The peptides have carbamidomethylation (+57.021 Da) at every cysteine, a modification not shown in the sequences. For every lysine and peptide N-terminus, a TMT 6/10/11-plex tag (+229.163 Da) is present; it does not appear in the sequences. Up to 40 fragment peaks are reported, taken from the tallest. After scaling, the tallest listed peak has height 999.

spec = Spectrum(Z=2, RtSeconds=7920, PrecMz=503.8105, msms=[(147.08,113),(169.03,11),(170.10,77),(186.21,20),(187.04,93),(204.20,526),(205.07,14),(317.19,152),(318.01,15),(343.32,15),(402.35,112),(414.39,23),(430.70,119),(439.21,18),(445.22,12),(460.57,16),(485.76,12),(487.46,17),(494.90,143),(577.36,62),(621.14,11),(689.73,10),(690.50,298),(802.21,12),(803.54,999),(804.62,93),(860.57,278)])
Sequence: IAYLIGQ (0.99)
Modified residues: only the fixed ones; Calculated monoisotopic mass: 1005.6062 Da; Precursor error: +0.3 ppm; Explained intensity: 85%; Backbone bonds with an ion: 6 of 6; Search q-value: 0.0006; Organism: Paratrimastix pyriformis; Observed mass: 1005.606 Da; Peptide ends: one end was not made by the enzyme
Peak annotations:
147.08: y1
187.04: y2-NH3
204.20: y2
317.19: y3
343.32: b1
414.39: b2
494.90: precursor-H2O²⁺
577.36: b3
690.50: b4
803.54: b5
804.62: b5 13C
860.57: b6

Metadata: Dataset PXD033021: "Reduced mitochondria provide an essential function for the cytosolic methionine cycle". This sample is of Paratrimastix pyriformis origin. Experimental condition: material: cells; tmt channels: differential centrifugation subcellular fractions (LOPIT). The protease here was trypsin. Instrument: Orbitrap Fusion, CID. Fragment masses are of low resolution, good to about 0.5 m/z.